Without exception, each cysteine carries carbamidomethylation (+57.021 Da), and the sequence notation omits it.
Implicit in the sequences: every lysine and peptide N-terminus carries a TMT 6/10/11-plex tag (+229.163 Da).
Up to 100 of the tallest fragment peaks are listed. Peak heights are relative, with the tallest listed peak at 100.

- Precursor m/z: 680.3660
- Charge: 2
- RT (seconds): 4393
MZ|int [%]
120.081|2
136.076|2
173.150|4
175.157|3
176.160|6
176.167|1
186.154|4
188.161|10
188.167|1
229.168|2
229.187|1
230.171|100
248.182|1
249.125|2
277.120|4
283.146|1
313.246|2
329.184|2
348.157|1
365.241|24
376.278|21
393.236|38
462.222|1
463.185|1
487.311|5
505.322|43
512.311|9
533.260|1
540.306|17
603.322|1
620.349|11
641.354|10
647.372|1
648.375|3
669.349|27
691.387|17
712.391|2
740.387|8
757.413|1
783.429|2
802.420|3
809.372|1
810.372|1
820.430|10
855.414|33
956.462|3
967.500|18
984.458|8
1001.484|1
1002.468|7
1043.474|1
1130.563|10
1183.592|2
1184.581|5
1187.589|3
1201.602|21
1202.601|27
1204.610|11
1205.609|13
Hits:
  YFEADEK - 99%
Formula: C57[13C]8H96N10[15N]2O19
Mass error: +3.7 ppm
Cleavages seen: 6 of 6
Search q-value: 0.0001
Protein match: Transcription termination/antitermination protein NusA (nusA, B8FR09)
Residues: 473-479
Stretches of unproven order: none
Annotated peaks:
* 120.08 = Imm-F
* 136.08 = Imm-Y
* 230.17 = cleaved tag
* 249.13 = internal FE-CO
* 277.12 = internal FE
* 348.16 = internal FEA
* 365.24 = a1
* 376.28 = y1
* 393.24 = b1
* 463.19 = internal FEAD
* 487.31 = y2-H2O
* 505.32 = y2
* 512.31 = a2
* 540.31 = b2
* 603.32 = y3-NH3
* 620.35 = y3
* 641.35 = a3
* 669.35 = b3
* 691.39 = y4
* 712.39 = a4
* 740.39 = b4
* 802.42 = y5-H2O
* 820.43 = y5
* 855.41 = b5
* 956.46 = a6
* 967.50 = y6
* 984.46 = b6

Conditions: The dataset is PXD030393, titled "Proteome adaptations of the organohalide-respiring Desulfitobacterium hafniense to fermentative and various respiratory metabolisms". Species sampled: Desulfitobacterium hafniense DCB-2. Conditions of this sample: strain: DCB-2; material: cells; extract: OFF-Gel peptide fraction; fraction: 01. Digestion: trypsin. Acquisition: HCD on Orbitrap Fusion Lumos.